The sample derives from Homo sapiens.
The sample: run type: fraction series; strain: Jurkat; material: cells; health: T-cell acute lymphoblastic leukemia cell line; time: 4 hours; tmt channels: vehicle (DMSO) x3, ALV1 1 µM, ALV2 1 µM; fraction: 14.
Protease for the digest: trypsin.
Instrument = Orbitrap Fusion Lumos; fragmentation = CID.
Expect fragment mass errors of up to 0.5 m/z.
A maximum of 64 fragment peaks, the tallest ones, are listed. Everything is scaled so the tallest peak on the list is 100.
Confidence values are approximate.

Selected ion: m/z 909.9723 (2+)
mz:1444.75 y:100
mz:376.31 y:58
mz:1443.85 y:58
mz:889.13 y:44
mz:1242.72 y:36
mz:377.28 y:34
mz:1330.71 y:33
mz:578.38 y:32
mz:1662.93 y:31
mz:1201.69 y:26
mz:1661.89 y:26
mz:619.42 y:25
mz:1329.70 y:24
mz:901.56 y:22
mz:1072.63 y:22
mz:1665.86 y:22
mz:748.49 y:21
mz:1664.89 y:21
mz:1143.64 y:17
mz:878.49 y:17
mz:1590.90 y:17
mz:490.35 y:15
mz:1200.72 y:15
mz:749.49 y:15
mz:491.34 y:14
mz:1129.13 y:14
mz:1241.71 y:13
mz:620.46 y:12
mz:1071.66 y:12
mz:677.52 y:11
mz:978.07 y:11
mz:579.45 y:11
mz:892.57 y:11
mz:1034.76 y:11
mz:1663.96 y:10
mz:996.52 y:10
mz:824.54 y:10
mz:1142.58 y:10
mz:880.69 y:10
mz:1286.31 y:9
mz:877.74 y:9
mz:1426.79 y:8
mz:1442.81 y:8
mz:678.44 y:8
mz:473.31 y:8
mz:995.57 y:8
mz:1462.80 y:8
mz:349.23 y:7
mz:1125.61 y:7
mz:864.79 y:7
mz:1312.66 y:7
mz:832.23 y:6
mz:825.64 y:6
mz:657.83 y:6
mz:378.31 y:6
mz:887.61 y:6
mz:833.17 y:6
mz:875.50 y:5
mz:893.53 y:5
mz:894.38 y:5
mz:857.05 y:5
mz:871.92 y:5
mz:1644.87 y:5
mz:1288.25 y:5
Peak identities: 376.31 (y1 +K(+229.16)); 491.34 (y2 +D); 578.38 (y3 +S); 677.52 (y4 +V); 824.54 (y5 +F); 1071.66 (y7 +C(+57.02)S); 1200.72 (y8 +E); 1329.70 (y9 +E); 1442.81 (y10 +I); 490.35 (b2 +(+229.16)-FI); 619.42 (b3 +E); 748.49 (b4 +E); 995.57 (b6 +C(+57.02)S); 1142.58 (b7 +F); 1241.71 (b8 +V); 1443.85 (b10 +SD); 1312.66 (y9-NH3); 1125.61 (b7-NH3); 349.23 (a1); 579.45 (y3 13C); 620.46 (b3 13C); 825.64 (y5 13C)
Top hit: (+229.16)-FIEEC(+57.02)SFVSDK(+229.16)
Chance of being right: 0.99
Competing matches: -
Chemical formula: C76[13C]8H129N15[15N]2O25S
Intensity explained: 36%
Measured neutral mass: 1817.930 Da
Stretches of unproven order: C5-S6